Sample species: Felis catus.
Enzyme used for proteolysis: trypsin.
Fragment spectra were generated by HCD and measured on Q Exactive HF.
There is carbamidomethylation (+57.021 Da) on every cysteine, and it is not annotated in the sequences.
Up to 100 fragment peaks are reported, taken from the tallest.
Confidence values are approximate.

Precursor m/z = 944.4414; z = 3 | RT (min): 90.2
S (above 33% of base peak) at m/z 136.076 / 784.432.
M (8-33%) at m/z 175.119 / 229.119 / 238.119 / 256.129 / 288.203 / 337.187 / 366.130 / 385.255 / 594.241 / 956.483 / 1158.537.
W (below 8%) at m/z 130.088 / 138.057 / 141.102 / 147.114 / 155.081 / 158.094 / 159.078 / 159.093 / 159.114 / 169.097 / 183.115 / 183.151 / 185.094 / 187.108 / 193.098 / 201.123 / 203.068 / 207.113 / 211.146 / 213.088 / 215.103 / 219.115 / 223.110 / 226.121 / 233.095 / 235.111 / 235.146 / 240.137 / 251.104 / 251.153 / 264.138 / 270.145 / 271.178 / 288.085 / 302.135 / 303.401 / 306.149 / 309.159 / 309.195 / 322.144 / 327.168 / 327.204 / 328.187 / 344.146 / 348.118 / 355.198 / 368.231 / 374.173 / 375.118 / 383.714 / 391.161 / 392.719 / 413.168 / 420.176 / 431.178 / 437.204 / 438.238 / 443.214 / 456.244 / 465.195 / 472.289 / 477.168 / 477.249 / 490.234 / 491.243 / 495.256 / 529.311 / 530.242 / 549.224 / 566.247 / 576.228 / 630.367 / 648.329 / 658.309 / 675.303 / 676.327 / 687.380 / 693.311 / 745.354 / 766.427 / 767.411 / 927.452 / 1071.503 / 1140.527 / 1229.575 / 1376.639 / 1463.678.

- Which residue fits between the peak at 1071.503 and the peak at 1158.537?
  Subtraction gives 87.034, which matches the residue mass of serine (S) (87.032).

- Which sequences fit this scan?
  1) YSDVEVPASVTGYSFASDGDPGTGSPLR, probability 0.99

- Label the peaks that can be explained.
  175.119 -> y(1); 288.203 -> y(2); 385.255 -> y(3); 472.289 -> y(4); 529.311 -> y(5); 687.380 -> y(7); 784.432 -> y(8); 392.719 -> y(8)++; 956.483 -> y(10); 1071.503 -> y(11); 1158.537 -> y(12); 1229.575 -> y(13); 1376.639 -> y(14); 1463.678 -> y(15); 251.104 -> b(2); 366.130 -> b(3); 465.195 -> b(4); 594.241 -> b(5); 693.311 -> b(6); 158.094 -> y(1)-NH3; 271.178 -> y(2)-NH3; 368.231 -> y(3)-NH3; 766.427 -> y(8)-H2O; 767.411 -> y(8)-NH3; 383.714 -> y(8)-H2O++; 1140.527 -> y(12)-H2O; 233.095 -> b(2)-H2O; 348.118 -> b(3)-H2O; 576.228 -> b(5)-H2O; 675.303 -> b(6)-H2O; 223.110 -> a(2); 437.204 -> a(4); 566.247 -> a(5); 141.102 -> PA-CO internal; 155.081 -> PG internal; 159.078 -> AS internal; 159.114 -> SV-CO internal; 169.097 -> PA internal; 183.115 -> VT-H2O internal; 183.151 -> PL-CO internal; 185.094 -> SP internal; 187.108 -> SV internal; 201.123 -> VT internal; 203.068 -> SD internal; 211.146 -> PL internal; 213.088 -> DP internal; 215.103 -> DV internal; 219.115 -> FA internal; 229.119 -> VE internal; 238.119 -> PAS-H2O internal; 256.129 -> PAS internal; 288.085 -> DGD internal; 302.135 -> SDV internal; 328.187 -> VEV internal; 344.146 -> DVE internal; 355.198 -> VPAS internal; 375.118 -> SDGD internal; 431.178 -> SDVE internal; 443.214 -> DVEV internal; 456.244 -> PASVT internal; 136.076 -> immonium Y

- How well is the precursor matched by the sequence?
  Taking 944.4384 as the calculated m/z, the error equals +3.2 ppm.

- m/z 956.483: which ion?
  The ion at m/z 956.483 is y(10), corresponding to the last 10 residues (GDPGTGSPLR), charge 1+.